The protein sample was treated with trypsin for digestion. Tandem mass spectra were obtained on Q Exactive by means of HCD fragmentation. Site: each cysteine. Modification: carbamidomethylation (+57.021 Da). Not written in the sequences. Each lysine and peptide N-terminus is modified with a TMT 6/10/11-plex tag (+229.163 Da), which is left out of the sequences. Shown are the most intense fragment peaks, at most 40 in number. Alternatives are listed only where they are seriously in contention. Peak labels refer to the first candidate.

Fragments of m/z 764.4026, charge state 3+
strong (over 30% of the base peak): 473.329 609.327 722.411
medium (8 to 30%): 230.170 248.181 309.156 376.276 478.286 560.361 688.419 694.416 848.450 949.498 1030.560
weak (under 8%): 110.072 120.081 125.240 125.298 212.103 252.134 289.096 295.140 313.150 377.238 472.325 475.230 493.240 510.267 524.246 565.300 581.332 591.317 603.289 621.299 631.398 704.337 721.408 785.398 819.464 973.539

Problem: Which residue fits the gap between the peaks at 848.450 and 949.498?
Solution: Gap: 101.048 | Match: threonine (T) | Residue mass: 101.048

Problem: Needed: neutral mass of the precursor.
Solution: Take the m/z, subtract 1.00728, multiply what remains by 3, and you get 2290.186 Da.

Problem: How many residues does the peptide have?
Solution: Its length is 18 residues.

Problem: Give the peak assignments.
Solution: F immonium (120.08), PGG internal (212.10), intact tag (230.17), PPG internal (252.13), CGA internal (289.10), PSQ-H2O internal (295.14), PPGG internal (309.16), PSQ internal (313.15), y1 (376.28), b1 (377.24), y2 (473.33), b2 (478.29), PPGGPS internal (493.24), PGGPSQ internal (524.25), y3 (560.36), a3 (581.33), b3-H2O (591.32), b3 (609.33), y4 (631.40), y5 (688.42), a4 (694.42), b4 (722.41), y14++ (785.40), b5 (819.46), y6 (848.45), y7 (949.50), b7 (973.54), b8 (1030.56)

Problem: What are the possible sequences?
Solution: FTMLPPGGPSQTCGASPK
P(correct): 99%

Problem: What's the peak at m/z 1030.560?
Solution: At m/z 1030.560 the ion is b8, which denotes the first 8 residues (FTMLPPGG), charge 1+.

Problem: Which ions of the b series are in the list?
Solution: b1, b2, b3, b4, b5, b7 and b8.

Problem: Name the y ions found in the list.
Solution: y1, y2, y3, y4, y5, y6, y7 and y14.

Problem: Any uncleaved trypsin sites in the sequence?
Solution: None present.